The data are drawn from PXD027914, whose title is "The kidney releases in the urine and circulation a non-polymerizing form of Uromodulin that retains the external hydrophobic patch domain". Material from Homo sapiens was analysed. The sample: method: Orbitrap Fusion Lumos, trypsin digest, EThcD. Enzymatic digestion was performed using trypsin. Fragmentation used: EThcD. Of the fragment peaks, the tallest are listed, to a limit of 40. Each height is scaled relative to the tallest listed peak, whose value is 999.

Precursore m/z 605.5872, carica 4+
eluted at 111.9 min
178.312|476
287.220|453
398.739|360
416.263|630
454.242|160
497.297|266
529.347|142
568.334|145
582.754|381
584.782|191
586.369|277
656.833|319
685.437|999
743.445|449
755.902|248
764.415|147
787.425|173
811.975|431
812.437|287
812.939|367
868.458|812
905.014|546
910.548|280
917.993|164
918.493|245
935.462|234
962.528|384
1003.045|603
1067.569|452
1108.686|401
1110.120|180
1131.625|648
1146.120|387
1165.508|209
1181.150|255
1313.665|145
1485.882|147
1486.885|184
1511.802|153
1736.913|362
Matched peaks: y13++ at 812.437, z4 at 497.297, z7 +HWD at 935.462, z10++ +TLY at 656.833, z12++ +VV at 755.902, z14++ +QP at 868.458, z15++ +V at 917.993, z17++ +LG at 1003.045, z18++ +E at 1067.569, b7++ at 398.739, c2 +LR at 287.220, c3 +E at 416.263, c4 +L at 529.347, c5 +G at 586.369, c6 +V at 685.437, c8 +QP at 910.548, c10 +VV at 1108.686, c13 +TLY at 1485.882, c13++ at 743.445, c14++ +H at 811.975, c15++ +W at 905.014, c16++ +D at 962.528, c19++ +LPQ at 1131.625, z10+H at 1313.665, z12+H at 1511.802, z14+H at 1736.913, y13++ isotope at 812.939, z15++ isotope at 918.493, c13 isotope at 1486.885
Likeliest peptide: LRELGVQPVVTLYHWDLPQR
Posterior probability: 99%
Close rivals: n/a
Theoretical neutral mass: 2418.3172 Da
Error: +1.0 ppm
Matched intensity: 80%
Bonds covered: 13 of 19
Taxon: Homo sapiens
Order not shown by the fragments: L1-R2, T11-Y13, L17-Q19